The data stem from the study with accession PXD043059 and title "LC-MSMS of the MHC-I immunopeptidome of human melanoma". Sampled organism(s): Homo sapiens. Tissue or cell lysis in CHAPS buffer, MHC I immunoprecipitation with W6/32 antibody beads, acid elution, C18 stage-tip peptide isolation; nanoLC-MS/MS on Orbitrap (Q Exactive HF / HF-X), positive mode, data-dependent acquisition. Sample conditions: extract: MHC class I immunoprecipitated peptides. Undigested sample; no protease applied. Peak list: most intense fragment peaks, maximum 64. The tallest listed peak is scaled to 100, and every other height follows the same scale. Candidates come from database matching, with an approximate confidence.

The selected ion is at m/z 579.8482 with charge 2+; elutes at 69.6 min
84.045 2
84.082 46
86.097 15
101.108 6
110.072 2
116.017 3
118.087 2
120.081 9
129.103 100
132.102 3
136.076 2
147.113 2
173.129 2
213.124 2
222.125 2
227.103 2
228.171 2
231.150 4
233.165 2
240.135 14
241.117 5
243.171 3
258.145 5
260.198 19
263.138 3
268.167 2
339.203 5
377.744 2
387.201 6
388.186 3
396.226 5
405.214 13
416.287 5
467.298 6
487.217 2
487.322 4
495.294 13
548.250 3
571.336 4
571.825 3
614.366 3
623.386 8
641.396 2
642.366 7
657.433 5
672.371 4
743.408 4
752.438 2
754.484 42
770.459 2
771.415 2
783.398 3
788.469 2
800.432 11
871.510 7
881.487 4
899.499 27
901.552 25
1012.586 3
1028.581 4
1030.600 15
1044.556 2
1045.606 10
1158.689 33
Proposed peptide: KEFPGLAGVKI 0.99
Modified residues: none | Calculated mass: 1157.6808 Da | Error: +0.9 ppm | Cleavages seen: 9 of 10 | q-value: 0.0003 | Source protein: Thioredoxin domain-containing protein 5 (TXNDC5, Q8NBS9) | Protein positions: 366-376 | Taxon: Homo sapiens | Residues the ladder does not order: G5-L6
Annotated peaks:
- 84.082: K-NH3 immonium
- 754.484: y8
- 1158.689: p
- 899.499: b9
- 901.552: y9
- 260.198: y2
- 86.097: L/I immonium
- 1030.600: y10
- 240.135: b2-H2O
- 405.214: b3
- 495.294: PGLAGV internal
- 800.432: b8
- 120.081: F immonium
- 871.510: a9
- 387.201: b3-H2O
- 101.108: a1
- 339.203: PGLA internal
- 416.287: y4
- 258.145: b2
- 396.226: PGLAG internal
- 241.117: b2-NH3
- 657.433: y7
- 743.408: b7
- 571.336: p-NH3^2
- 672.371: b6
- 487.322: y5
- 881.487: b9-H2O
- 388.186: b3-NH3
- 783.398: b8-NH3
- 1012.586: y10-H2O
- 243.171: y2-NH3
- 132.102: y1
- 268.167: PGL internal
- 377.744: y8^2
- 84.045: E-H2O immonium
- 228.171: VK internal